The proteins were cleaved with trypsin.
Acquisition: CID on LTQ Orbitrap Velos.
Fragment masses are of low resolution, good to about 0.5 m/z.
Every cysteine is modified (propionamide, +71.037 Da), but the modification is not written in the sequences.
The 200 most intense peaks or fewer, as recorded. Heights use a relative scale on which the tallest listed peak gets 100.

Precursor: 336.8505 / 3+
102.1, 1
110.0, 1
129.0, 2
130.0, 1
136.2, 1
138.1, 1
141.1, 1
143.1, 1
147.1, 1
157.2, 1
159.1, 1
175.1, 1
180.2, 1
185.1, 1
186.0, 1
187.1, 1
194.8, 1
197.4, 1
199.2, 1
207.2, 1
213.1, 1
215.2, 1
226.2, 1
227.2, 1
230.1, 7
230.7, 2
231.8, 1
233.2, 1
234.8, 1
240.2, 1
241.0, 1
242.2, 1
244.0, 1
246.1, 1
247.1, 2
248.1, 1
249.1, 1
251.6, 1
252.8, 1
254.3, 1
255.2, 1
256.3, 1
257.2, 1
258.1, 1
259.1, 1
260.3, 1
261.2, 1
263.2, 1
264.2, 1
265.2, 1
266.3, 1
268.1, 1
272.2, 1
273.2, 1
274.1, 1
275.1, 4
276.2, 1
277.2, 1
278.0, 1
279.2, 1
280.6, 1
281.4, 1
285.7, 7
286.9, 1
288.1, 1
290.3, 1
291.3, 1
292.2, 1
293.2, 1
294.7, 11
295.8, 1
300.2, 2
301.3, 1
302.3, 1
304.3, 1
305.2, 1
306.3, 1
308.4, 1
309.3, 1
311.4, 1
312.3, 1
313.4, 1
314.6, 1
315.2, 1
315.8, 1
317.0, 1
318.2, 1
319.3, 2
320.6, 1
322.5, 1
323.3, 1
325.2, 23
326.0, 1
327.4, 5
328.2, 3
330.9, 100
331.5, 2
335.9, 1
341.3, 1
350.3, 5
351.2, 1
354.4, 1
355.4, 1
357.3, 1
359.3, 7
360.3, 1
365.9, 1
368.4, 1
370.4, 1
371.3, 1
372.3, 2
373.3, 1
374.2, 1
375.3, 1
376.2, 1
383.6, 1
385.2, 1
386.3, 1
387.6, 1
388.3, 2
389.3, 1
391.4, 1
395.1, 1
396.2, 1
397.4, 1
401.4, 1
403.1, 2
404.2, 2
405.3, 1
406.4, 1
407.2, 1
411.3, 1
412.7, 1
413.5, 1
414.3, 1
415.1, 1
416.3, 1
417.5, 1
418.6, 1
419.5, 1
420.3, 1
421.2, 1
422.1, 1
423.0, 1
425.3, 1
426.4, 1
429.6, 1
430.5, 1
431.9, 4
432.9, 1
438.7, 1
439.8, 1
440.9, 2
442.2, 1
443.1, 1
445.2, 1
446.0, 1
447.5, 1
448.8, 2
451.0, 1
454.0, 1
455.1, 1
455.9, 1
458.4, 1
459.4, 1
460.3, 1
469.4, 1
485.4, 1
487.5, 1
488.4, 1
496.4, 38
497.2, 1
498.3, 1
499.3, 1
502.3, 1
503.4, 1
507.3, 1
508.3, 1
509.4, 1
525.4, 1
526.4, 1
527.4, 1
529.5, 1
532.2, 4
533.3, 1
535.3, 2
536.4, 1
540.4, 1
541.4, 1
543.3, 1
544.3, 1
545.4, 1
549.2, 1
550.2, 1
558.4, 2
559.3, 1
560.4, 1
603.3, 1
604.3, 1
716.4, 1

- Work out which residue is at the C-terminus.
  Lysine [K].

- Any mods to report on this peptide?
  No, none to report.

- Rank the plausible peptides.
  {"QYEEAIKK": "almost certain"}

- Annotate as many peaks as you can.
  [(230.1, "y4^2+"), (285.7, "y5-H2O^2+"), (294.7, "y5^2+"), (330.9, "precursor-H2O^3+"), (350.3, "y6-H2O^2+"), (388.3, "y3"), (389.3, "y3 iso1"), (532.2, "b4-H2O"), (533.3, "b4-H2O iso1")]

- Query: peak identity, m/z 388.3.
  For m/z 388.3, the assignment is y3: the last 3 residues (IKK), charge 1+.

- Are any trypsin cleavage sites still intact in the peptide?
  Yes: after K7 (1 in all).

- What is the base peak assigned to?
  What appears at m/z 330.9 is precursor-H2O^3+, namely the whole peptide after loss of water.

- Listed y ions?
  y3, y4 and y5.